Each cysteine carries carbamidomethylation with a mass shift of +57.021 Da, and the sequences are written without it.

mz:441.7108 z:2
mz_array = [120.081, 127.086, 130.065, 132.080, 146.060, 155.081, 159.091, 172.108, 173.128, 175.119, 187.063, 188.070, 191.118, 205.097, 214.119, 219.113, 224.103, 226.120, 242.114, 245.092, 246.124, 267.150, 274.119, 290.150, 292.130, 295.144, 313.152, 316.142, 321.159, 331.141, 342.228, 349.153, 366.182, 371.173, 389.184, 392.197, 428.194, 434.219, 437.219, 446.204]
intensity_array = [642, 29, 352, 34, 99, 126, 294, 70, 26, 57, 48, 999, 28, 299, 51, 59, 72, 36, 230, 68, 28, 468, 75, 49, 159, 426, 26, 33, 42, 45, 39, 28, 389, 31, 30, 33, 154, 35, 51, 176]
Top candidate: [Acetyl]-M[Oxidation]AKGFDR
Est. probability: 0.90
Molecular formula: C37H59N11O12S
Theoretical neutral mass: 881.4065 Da
Share of listed intensity explained: 20%
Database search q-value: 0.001
Observed mass: 881.407 Da
Order taken from the database: M1-K3
Annotated peaks: immonium F = 120.081, y1 = 175.119, y2 = 290.150, b3-H2O = 371.173, b3 = 389.184, b4-H2O = 428.194, y3 = 437.219, b4 = 446.204

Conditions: Sample: Mycobacterium tuberculosis H37Rv. The proteins were cleaved with trypsin. Which instrument? Orbitrap Eclipse.